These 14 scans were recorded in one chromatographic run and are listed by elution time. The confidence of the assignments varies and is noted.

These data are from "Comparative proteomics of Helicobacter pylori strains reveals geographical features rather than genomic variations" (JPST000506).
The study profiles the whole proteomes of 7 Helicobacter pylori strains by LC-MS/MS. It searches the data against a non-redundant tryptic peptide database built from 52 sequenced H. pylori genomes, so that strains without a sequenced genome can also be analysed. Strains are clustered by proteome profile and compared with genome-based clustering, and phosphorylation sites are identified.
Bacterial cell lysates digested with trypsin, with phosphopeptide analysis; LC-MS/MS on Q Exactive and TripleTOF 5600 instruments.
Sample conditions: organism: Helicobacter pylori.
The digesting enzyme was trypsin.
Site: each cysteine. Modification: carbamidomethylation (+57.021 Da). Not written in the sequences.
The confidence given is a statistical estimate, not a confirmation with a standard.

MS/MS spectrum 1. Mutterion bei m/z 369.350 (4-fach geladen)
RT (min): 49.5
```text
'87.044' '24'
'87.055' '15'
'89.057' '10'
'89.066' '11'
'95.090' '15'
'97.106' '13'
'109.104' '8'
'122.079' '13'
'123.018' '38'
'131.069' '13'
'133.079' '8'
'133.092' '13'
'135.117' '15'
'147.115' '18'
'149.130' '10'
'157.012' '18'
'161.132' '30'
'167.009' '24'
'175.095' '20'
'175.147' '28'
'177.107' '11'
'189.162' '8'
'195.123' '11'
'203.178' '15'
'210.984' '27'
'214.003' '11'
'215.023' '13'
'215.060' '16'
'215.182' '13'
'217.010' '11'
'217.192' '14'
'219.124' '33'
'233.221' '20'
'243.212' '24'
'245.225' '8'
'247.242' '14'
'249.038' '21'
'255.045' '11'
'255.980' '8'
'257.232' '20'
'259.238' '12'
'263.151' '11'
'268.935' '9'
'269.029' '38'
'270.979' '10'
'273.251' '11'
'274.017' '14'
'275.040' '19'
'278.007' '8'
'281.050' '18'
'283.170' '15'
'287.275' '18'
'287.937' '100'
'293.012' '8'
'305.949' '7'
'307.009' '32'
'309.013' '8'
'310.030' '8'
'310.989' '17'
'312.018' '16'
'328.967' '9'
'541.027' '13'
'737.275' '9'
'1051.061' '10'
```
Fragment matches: no assignments
Proposed peptide: unidentified

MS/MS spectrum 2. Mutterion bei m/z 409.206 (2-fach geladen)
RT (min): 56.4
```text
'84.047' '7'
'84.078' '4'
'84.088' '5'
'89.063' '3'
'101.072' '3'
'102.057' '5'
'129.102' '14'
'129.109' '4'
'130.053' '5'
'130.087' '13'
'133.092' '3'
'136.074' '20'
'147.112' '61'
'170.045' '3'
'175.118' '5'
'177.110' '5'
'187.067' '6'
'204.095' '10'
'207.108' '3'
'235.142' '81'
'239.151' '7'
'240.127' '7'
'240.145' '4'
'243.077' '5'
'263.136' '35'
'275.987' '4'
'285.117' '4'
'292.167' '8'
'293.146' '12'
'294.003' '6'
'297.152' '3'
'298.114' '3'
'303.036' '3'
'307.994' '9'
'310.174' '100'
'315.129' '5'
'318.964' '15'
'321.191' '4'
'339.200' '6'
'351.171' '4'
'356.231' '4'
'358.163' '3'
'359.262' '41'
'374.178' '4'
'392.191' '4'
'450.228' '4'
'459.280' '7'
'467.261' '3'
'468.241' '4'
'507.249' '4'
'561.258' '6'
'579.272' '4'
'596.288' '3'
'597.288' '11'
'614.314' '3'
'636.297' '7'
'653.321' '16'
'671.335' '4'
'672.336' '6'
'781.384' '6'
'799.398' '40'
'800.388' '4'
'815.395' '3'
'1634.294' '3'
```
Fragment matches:
a1	101.072
y2	204.095
b2-H2O	239.151
y3-H2O	315.129
b3-NH3	339.200
b3	356.231
b4-H2O	467.261
b4-NH3	468.241
y5	561.258
b5-NH3	597.288
b5	614.314
b6-H2O	653.321
b6	671.335
Proposed peptide: QKVEEGQ
Confidence in the match: likely, 70%

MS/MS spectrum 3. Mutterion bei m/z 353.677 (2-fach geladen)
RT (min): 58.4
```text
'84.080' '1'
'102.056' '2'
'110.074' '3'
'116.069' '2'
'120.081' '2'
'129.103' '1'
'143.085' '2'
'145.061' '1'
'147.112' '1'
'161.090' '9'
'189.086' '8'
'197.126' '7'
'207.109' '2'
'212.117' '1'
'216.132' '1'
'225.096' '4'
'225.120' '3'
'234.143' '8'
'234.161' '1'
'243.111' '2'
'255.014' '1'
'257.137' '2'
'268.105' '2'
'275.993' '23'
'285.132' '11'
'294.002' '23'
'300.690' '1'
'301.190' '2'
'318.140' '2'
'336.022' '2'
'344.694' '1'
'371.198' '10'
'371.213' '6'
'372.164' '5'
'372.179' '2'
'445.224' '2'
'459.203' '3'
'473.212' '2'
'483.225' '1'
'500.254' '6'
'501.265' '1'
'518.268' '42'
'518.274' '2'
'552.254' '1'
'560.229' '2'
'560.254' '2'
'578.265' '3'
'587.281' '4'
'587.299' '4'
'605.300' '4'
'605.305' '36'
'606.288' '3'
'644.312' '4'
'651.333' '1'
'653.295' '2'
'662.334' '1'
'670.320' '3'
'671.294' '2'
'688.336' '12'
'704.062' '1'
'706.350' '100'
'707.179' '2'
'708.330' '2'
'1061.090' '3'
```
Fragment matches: no assignments
Proposed peptide: unassigned

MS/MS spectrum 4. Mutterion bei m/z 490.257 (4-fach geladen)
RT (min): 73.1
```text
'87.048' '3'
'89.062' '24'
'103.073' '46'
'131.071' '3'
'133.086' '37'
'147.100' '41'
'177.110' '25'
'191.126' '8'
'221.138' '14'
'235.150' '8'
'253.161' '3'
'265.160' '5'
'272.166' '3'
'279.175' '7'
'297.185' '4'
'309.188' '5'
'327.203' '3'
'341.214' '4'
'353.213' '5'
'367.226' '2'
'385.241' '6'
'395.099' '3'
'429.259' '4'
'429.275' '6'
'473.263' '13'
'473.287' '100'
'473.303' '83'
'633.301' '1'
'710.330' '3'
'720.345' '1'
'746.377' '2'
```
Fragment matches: no assignments
Proposed peptide: none found

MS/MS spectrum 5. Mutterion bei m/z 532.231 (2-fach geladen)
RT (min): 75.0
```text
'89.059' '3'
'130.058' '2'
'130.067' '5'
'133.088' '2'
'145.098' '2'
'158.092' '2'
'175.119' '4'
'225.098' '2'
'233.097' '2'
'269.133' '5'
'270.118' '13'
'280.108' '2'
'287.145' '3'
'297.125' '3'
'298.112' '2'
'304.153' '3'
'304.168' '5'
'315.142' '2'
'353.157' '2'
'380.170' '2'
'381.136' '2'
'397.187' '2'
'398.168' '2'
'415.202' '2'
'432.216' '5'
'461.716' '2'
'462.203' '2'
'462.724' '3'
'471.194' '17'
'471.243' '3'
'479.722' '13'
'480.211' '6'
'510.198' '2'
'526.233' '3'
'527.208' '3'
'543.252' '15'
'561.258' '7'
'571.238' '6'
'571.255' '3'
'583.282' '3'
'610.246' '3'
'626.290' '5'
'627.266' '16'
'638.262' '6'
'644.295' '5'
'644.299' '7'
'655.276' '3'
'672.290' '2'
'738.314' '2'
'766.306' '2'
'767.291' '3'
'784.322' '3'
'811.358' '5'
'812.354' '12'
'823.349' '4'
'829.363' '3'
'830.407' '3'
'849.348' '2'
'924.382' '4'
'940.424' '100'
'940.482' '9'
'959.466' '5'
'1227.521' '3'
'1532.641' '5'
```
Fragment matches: no assignments
Proposed peptide: no confident match

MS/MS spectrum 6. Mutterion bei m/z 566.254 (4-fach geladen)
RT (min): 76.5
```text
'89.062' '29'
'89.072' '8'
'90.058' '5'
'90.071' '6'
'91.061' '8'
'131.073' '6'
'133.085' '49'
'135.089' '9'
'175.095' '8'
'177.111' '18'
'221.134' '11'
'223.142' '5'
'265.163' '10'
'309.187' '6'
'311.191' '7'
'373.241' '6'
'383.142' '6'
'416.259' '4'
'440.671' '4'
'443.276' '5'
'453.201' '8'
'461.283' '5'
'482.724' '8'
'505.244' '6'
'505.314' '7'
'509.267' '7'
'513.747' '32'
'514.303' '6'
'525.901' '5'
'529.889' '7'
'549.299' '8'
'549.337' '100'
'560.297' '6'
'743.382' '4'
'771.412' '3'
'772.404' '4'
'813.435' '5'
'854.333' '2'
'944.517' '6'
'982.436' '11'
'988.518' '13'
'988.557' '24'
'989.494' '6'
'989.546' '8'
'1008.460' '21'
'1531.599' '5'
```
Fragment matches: no assignments
Proposed peptide: no confident match

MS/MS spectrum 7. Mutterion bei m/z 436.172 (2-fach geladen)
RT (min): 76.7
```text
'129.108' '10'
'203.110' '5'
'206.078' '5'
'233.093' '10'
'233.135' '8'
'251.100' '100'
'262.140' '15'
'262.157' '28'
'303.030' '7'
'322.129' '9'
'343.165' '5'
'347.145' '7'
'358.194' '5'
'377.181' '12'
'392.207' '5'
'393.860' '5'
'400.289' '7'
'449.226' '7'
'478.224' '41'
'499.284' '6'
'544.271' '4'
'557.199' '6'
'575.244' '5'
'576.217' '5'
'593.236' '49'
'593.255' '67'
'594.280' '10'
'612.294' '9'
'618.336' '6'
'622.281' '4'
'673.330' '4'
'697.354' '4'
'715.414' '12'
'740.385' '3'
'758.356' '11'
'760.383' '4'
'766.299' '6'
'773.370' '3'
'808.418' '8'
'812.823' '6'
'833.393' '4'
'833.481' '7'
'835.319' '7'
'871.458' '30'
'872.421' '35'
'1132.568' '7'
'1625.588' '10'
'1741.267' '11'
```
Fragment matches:
a2	251.100
y3	377.181
y4	478.224
y5-H2O	575.244
y5-NH3	576.217
y5	593.255
Proposed peptide: DYDTDSR
Confidence in the match: likely, 80%

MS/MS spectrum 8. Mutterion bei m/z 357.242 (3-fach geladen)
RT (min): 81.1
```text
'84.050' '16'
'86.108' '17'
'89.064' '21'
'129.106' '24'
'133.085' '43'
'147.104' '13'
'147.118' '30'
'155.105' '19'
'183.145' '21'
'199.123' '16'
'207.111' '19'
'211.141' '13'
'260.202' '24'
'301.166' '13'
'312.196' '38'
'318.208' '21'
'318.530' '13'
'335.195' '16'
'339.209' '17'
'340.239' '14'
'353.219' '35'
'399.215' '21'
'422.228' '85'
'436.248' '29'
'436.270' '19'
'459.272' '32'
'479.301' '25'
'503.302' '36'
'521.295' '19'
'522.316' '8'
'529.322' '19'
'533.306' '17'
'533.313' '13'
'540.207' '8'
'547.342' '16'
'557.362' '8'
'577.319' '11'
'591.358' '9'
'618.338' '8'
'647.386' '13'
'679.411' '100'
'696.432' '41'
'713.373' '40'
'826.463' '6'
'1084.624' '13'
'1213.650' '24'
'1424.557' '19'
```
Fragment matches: no assignments
Proposed peptide: unknown

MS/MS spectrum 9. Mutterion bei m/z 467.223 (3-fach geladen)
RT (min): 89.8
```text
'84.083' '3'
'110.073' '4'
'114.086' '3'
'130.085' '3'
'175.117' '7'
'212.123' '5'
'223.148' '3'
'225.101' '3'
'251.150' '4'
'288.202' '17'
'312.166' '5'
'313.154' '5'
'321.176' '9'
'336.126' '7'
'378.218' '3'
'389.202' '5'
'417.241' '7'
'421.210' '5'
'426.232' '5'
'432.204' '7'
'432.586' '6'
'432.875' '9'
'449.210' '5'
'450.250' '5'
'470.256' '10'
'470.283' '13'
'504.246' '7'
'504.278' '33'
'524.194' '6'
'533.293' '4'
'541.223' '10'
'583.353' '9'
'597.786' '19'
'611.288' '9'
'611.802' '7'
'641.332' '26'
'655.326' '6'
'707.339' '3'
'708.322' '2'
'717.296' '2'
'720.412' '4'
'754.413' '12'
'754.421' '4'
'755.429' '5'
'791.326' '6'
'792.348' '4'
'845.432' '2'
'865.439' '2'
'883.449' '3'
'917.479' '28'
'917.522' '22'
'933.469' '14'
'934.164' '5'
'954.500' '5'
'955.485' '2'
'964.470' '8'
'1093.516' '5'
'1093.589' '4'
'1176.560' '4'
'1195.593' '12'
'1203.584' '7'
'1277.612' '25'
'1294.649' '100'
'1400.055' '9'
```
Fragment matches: no assignments
Proposed peptide: no peptide assigned

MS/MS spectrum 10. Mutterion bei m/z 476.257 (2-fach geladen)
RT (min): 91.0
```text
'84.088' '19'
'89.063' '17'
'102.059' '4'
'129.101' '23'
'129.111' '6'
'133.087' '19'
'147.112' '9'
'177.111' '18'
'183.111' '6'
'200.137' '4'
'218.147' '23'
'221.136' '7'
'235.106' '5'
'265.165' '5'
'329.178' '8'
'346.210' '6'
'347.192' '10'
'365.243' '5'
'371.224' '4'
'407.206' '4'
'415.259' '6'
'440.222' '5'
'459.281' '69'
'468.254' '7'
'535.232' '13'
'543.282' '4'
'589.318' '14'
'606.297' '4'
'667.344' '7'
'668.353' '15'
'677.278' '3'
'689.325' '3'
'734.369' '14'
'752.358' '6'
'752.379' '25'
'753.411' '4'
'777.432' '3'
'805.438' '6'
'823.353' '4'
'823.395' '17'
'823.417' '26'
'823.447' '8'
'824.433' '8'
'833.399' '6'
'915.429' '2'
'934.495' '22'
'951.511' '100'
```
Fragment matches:
y1-H2O	129.101
y1	147.112
b2-NH3	183.111
b2	200.137
y2	218.147
y3-H2O	329.178
y3	347.192
y5	589.318
b6	734.369
y6	752.379
y7	823.417
p	951.511
Proposed peptide: KAYLEEAK
Confidence in the match: very likely, 95%
PTMs: none
Chemical formula: C43H70N10O14
Explained intensity: 43%
Bonds covered: 6 of 7
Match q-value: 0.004

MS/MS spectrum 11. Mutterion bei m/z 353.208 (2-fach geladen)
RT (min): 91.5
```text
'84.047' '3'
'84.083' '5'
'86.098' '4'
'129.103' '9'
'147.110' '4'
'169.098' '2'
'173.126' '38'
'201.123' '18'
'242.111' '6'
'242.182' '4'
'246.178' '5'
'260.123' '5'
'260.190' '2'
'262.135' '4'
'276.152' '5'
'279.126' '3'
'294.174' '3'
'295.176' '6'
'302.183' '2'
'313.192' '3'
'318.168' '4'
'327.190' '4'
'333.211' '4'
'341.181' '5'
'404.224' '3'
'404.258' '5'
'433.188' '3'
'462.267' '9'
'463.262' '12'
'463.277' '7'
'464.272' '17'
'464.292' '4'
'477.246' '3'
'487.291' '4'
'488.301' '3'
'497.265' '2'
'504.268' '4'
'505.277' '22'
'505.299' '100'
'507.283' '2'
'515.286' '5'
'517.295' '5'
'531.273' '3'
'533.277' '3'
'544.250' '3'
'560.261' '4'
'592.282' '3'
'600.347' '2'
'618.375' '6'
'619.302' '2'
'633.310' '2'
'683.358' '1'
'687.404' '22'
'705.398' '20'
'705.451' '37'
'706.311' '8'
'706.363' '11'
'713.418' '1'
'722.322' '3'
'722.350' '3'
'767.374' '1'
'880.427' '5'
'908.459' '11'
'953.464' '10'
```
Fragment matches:
immonium L/I	86.098
y1-H2O	129.103
y1	147.110
a2	173.126
b2	201.123
internal-TAS-H2O	242.111
y2	246.178
internal-TAS	260.123
y3	333.211
y4	404.258
y5-H2O	487.291
y5	505.299
y6	618.375
Proposed peptide: SLTASVK
Confidence in the match: very likely, 90%
PTMs: none
Chemical formula: C30H56N8O11
Explained intensity: 40%
Bonds covered: 6 of 6
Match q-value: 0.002

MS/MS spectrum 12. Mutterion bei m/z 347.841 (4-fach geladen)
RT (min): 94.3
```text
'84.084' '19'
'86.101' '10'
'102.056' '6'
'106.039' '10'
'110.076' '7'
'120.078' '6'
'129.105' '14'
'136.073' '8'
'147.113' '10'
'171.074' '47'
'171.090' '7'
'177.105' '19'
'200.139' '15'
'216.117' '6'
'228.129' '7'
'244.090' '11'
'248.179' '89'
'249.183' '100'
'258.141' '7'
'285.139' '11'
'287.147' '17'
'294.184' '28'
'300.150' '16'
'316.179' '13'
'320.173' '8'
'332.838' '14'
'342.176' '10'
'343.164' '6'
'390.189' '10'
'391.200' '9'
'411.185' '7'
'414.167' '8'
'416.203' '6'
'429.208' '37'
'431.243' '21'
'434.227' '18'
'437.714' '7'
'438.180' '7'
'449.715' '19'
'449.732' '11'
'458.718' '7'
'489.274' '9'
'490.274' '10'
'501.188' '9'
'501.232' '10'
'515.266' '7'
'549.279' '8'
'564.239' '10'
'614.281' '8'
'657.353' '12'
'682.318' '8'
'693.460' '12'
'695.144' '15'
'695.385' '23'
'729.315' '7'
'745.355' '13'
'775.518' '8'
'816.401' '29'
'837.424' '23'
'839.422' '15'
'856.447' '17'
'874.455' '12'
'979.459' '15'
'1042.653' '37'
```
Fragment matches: no assignments
Proposed peptide: no reliable match

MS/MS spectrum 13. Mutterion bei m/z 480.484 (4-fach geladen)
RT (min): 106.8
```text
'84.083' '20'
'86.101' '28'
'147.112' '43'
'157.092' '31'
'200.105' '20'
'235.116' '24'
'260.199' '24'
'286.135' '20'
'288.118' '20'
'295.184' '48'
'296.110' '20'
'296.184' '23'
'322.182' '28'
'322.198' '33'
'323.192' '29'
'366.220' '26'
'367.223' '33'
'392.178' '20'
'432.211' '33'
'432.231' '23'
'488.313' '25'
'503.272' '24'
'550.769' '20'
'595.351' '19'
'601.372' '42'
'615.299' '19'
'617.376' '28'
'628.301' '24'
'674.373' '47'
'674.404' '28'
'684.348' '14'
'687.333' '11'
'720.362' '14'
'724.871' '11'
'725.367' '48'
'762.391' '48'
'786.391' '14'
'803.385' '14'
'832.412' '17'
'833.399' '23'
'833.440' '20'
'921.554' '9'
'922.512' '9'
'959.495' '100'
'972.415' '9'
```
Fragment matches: no assignments
Proposed peptide: unidentified

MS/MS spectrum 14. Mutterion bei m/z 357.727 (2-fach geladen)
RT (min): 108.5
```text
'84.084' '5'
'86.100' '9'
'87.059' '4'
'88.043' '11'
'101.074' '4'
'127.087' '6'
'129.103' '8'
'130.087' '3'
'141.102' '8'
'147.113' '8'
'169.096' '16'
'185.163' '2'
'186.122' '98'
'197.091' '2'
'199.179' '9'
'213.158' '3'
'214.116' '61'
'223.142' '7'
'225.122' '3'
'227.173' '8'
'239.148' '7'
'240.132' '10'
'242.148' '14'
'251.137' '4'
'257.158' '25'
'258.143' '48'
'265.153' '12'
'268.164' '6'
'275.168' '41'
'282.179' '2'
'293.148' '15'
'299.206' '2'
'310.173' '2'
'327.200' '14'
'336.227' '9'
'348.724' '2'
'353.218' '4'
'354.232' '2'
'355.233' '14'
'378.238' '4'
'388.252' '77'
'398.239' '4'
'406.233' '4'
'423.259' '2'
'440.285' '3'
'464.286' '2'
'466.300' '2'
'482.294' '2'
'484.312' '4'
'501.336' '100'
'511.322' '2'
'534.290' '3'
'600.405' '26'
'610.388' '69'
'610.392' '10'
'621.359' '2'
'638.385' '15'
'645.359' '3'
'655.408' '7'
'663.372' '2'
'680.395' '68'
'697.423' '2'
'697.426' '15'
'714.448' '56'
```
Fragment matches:
y1-H2O	129.103
y1-NH3	130.087
y1	147.113
internal-VL-CO	185.163
a2	186.122
b2-NH3	197.091
internal-VL	213.158
b2	214.116
internal-LGA	242.148
a3	299.206
b3-NH3	310.173
b3	327.200
p-H2O²⁺	348.724
internal-LGAI	355.233
y4	388.252
y5-NH3	484.312
y5	501.336
y6	600.405
p	714.448
Proposed peptide: NVLGAIK
Confidence in the match: toss-up, 45%